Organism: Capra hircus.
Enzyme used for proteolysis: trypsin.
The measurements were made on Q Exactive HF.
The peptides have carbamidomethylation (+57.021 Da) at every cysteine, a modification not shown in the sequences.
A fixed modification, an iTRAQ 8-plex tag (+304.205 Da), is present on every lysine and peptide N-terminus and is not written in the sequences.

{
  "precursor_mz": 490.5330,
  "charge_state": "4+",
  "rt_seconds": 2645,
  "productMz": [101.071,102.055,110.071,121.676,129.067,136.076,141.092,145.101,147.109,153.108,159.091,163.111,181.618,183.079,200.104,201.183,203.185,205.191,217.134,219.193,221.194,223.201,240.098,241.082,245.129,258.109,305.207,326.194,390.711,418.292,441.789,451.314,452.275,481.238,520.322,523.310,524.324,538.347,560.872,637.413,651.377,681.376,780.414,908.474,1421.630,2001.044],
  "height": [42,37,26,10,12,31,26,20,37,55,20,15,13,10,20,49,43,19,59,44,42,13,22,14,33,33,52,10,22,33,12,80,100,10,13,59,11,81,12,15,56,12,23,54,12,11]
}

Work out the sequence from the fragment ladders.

Converting the precursor at m/z 490.5330 (4+) to neutral mass gives 1958.103 Da.

y series from the C-terminal end, starting value H2O + H+ (19.018):
y1 451.314: +432.296 = K(+304.21)
y2 538.347: +87.033 = S
y3 637.413: +99.066 = V
From the final y ion to the full peptide (MH+): 1321.70 = a gap that this step does not resolve

b ladder from the N-terminus, baseline proton = 1.007:
b1 452.275: +451.268 = F with the terminal +304.21
b2 523.310: +71.035 = A
b3 651.377: +128.067 = Q
b4 780.414: +129.037 = E
b5 908.474: +128.060 = Q

The complement of y 637.413 lies 414.23 from b 908.474: a gap that this step does not resolve

Partial sequence: FAQEQ[414.23]VSK.

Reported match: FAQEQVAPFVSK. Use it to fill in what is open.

Gap 414.23 -> VAPF (414.227)
Calculated mass 1958.109 Da; observed 1958.103 Da.

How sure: very strong, 99%
Fragment matches: immonium Q 101.071, immonium E 102.055, intact tag 305.207, y1 451.314, b1 452.275, b2 523.310, y2 538.347, y3 637.413, b3 651.377, b4 780.414, b5 908.474